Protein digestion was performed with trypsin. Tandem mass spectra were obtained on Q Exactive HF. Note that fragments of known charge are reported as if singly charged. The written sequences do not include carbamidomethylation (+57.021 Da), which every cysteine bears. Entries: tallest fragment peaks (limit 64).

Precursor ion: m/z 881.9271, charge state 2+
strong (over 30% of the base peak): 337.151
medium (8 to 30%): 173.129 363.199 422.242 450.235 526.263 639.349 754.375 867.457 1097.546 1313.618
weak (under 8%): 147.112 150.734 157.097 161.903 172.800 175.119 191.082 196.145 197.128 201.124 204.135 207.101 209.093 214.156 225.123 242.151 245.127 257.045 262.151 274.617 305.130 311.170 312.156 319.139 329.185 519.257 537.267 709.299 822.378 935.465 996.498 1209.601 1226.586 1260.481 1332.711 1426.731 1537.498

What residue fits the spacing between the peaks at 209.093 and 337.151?
The gap comes to 128.058. The residue that fits is glutamine (Q), residue mass 128.059.

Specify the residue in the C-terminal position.
R = arginine.

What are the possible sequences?
(-17.03)-QPQLSETEIDIYTSR
Estimated probability: 99%
Runners-up: none

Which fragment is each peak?
173.129  LS-CO internal
175.119  y1
191.082  b2-H2O
201.124  LS internal
209.093  b2
214.156  QL-CO internal
242.151  QL internal
245.127  y2-NH3
262.151  y2
311.170  QLS-H2O internal
319.139  b3-H2O
329.185  QLS internal
337.151  b3
363.199  y3
422.242  a4
450.235  b4
519.257  b5-H2O
526.263  y4
537.267  b5
639.349  y5
754.375  y6
867.457  y7
996.498  y8
1097.546  y9
1226.586  y10
1313.618  y11

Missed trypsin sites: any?
None were missed.

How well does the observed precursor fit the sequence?
The m/z calculates to 881.9283, so the error is -1.4 ppm.